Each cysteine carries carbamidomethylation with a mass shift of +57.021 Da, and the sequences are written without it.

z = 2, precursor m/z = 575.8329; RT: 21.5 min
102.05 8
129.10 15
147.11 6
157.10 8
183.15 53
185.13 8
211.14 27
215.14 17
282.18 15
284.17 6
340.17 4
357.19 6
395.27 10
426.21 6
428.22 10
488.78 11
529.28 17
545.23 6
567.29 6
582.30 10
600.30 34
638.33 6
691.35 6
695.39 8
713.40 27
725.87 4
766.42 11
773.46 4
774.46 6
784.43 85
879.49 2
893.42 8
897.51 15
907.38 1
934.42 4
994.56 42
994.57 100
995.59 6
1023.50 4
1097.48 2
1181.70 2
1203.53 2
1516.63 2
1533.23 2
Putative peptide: GVPIALATGSHK
P(correct): 99%
Modifications: none
Elemental formula: C51H87N15O15
Monoisotopic mass: 1149.6506 Da
Precursor error: +0.6 ppm
Matched intensity: 77%
Cleavages seen: 9 of 11
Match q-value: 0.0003
Protein's organism: Cicer arietinum
Order not shown by the fragments: G1-V2, G9-S10
Assigned peaks: 994.57: y10; 784.43: y8; 183.15: internal PI-CO; 600.30: y6; 211.14: internal PI; 713.40: y7; 529.28: y5; 282.18: internal PIA; 129.10: a2; 897.51: y9; 488.78: y10-H2O²⁺; 766.42: y8-H2O; 582.30: y6-H2O; 395.27: internal PIAL; 428.22: y4; 157.10: b2; 185.13: internal IA; 695.39: y7-H2O; 147.11: y1; 284.17: y2; 357.19: y7²⁺; 879.49: y9-H2O

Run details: The origin of the sample is Cicer arietinum. The sample was digested using trypsin. Instrument used: TripleTOF 6600.